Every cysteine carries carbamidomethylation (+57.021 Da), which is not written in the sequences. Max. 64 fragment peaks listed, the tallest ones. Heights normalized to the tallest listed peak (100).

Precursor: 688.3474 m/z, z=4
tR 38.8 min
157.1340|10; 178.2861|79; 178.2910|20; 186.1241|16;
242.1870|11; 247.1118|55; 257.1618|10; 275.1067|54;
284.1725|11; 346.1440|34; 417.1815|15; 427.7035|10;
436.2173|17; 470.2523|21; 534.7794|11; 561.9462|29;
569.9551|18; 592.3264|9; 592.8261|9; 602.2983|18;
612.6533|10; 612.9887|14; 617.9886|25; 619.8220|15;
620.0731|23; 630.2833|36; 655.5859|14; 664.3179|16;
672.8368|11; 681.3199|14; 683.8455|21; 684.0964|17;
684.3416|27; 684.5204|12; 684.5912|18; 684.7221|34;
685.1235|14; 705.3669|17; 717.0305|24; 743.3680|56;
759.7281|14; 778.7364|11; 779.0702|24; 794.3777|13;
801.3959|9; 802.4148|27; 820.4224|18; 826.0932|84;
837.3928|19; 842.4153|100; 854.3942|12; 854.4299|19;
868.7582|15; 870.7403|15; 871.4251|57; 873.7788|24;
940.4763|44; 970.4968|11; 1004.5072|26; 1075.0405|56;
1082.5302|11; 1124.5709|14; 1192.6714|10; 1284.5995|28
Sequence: ME[+14.0157]AAGKPTDKPNLVCGPVQICWHK
Confidence in the match: fairly confident
Modified residues: methylation on E2; Chemical formula: C120H192N34O34S3; Calculated mass: 2749.3502 Da; Precursor mass error: +3.7 ppm; Bond coverage: 18 of 23; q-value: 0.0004; Order not fixed by the main ion series: P7-D9, P11-V14
Matched peaks:
ion	m/z
y2+	284.1725
y3+	470.2523
y4+	630.2833
y5+	743.3680
y6+	871.4251
y6++	436.2173
y7+	970.4968
y9+	1124.5709
y10+	1284.5995
y14++	854.4299
y14+++	569.9551
y15+++	612.6533
y18++	1075.0405
y18+++	717.0305
y19+++	759.7281
y20+++	778.7364
y21+++	802.4148
y22+++	826.0932
y22++++	619.8220
y23+++	873.7788
y23++++	655.5859
b2+	275.1067
b3+	346.1440
b4+	417.1815
b6+	602.2983
b16++	842.4153
b16+++	561.9462
b18++	940.4763
b19++	1004.5072
b23+++	868.7582
y6-NH3+	854.3942
y6-NH3++	427.7035
a2+	247.1118
parent-H2O++++	683.8455
parent-NH3++++	684.0964
int. GK	186.1241
int. AGK	257.1618
y15+++ M+1	612.9887
y22++++ M+1	620.0731
parent-NH3++++ M+1	684.3416
parent-NH3++++ M+2	684.5912
y20+++ M+1	779.0702

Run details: In terms of species, the sample is from Escherichia coli. Recorded for this sample: fraction: peptide SEC fraction 8. The proteins were cleaved with trypsin. Mass spectrometer: Orbitrap Fusion Lumos. Fragmentation method: HCD.